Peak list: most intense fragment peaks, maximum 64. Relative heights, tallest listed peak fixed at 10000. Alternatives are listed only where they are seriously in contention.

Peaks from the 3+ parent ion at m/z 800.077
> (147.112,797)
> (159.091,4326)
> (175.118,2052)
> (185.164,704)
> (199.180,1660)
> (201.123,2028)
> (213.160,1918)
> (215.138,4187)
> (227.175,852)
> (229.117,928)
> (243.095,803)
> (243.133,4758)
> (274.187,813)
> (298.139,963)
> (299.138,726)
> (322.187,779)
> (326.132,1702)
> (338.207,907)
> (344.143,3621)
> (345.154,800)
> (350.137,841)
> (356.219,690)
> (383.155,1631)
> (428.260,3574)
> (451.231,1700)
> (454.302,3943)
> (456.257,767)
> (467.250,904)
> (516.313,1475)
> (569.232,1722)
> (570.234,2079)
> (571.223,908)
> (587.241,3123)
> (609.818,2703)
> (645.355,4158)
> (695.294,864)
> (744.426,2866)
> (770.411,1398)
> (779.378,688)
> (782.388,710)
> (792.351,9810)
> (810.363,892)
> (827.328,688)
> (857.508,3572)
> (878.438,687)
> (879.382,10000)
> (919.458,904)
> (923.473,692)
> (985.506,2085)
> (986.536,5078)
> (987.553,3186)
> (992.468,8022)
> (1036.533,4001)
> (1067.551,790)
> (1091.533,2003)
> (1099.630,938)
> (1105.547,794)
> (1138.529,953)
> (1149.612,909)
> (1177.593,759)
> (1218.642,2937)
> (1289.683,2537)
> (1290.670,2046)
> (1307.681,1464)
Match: LILDHESIDLSAVLSPEDEFR
Assignment confidence: almost certain, 99%
Mods: none | Calculated mass: 2397.2064 Da | Matched intensity: 36% | Bond coverage: 11 of 20 | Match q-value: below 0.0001 | Organism: Bdellovibrio bacteriovorus | Measured neutral mass: 2397.209 Da
Fragment matches: 175.118 is y1, 199.180 is a2, 227.175 is b2, 322.187 is y2, 451.231 is y3, 609.818 is b11-H2O^2+, 695.294 is y5, 792.351 is y6, 879.382 is y7, 992.468 is y8, 1036.533 is b9, 1091.533 is y9, 1149.612 is b10, 1218.642 is b11-H2O, 1307.681 is b12

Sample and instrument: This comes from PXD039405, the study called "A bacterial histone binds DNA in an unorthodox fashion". Whole cell extracts or sucrose-gradient fractions digested with LysC/trypsin (iST PreOmics kit); nano-LC C18 with DMSO/formic acid gradients; data-dependent positive mode on Q Exactive (HCD) or LTQ Orbitrap Velos (CID); MaxQuant label-free quantification. Sample details: organism: Bdellovibrio bacteriovorus; material: cells; extract: whole cell extract; method: Q Exactive, HCD, 120 min gradient. The enzyme used for digestion was trypsin. Peptides were fragmented with HCD.